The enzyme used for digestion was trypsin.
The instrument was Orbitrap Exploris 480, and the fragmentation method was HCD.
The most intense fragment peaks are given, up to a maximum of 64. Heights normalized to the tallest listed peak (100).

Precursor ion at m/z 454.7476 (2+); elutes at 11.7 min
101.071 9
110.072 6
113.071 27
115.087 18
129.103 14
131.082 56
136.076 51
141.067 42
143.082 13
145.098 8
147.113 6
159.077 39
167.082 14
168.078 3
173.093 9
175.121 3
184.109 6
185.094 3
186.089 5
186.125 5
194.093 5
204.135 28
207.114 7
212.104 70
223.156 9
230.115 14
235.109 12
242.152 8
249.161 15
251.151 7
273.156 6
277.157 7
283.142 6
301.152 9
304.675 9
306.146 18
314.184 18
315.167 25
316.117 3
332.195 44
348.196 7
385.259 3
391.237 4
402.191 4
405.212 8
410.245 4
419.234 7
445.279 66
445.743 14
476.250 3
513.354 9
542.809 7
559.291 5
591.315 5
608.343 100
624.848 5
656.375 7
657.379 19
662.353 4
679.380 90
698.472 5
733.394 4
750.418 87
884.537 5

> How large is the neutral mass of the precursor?
In daltons, 907.481, from (m/z − 1.00728) × 2.

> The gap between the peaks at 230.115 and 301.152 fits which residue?
The spacing of 71.037 matches alanine (A), whose residue mass is 71.037.

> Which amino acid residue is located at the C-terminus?
K = lysine.

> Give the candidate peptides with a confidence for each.
GTAAYLQGK
Conf.: 0.99

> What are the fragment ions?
{"imm(Q)": 101.07, "internal-AA-CO": 115.09, "y1-H2O+": 129.10, "a2+": 131.08, "imm(Y)": 136.08, "b2-H2O+": 141.07, "internal-AA": 143.08, "internal-TA-CO": 145.10, "y1+": 147.11, "b2+": 159.08, "internal-TA": 173.09, "internal-QG": 186.09, "y2-H2O+": 186.13, "y2+": 204.14, "internal-AY-CO": 207.11, "b3-H2O+": 212.10, "b3+": 230.12, "internal-AY": 235.11, "internal-LQ": 242.15, "internal-YL-CO": 249.16, "a4+": 273.16, "internal-YL": 277.16, "b4-H2O+": 283.14, "b4+": 301.15, "y5++": 304.68, "internal-AAY": 306.15, "y3-H2O+": 314.18, "y3-NH3+": 315.17, "y3+": 332.20, "internal-AYL": 348.20, "internal-YLQ": 405.21, "y4+": 445.28, "p-H2O++": 445.74, "internal-AYLQ": 476.25, "b6-H2O+": 559.29, "y5-NH3+": 591.32, "y5+": 608.34, "y6-NH3+": 662.35, "y6+": 679.38, "y7-NH3+": 733.39, "y7+": 750.42}